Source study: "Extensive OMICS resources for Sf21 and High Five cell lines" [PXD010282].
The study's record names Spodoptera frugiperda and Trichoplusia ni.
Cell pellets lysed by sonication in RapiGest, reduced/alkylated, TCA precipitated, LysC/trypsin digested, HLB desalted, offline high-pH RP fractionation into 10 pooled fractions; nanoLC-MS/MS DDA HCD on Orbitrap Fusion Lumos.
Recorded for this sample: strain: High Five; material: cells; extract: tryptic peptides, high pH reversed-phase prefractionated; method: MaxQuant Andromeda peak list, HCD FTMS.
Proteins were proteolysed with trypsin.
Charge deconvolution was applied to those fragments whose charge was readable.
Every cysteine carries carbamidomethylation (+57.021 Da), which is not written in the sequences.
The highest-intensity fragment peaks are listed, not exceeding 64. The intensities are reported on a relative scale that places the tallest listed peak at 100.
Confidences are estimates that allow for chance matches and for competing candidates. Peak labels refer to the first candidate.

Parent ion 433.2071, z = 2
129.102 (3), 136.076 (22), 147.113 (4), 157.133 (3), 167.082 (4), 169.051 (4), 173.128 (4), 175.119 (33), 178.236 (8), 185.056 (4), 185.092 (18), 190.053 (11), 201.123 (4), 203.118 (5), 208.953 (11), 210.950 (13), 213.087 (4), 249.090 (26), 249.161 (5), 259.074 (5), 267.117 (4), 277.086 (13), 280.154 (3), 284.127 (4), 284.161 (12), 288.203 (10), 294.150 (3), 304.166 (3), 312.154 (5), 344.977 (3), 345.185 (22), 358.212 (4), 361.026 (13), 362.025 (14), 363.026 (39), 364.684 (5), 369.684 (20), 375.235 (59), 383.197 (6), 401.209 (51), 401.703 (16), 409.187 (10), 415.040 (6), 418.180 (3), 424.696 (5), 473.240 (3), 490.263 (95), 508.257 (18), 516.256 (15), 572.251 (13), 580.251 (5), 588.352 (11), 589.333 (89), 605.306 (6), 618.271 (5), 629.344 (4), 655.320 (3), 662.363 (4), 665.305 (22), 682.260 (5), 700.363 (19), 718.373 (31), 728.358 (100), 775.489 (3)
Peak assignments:
mz,ion
173.128,internal SL-28
175.119,y1
201.123,internal SL
213.087,b2-64
249.090,a2
259.074,b2-18
277.086,b2
288.203,y2
312.154,b3-64
358.212,y3-17
375.235,y3
401.209,parent-64^2
424.696,parent-17^2
473.240,y4-17
490.263,y4
589.333,y5
700.363,y6-18
718.373,y6
Top hit: M[Oxidation]EVDSLR
Conf.: near certain, 99%
Modified residues: oxidation on M1 | Mass error: -1.7 ppm | Matched intensity: 47% | Bonds covered: 6 of 6 | Source protein: Endoplasmic reticulum lectin 1 (LOC113497153, A0A7E5VVJ3) | Neutral mass: 864.400 Da | Order not shown by the fragments: none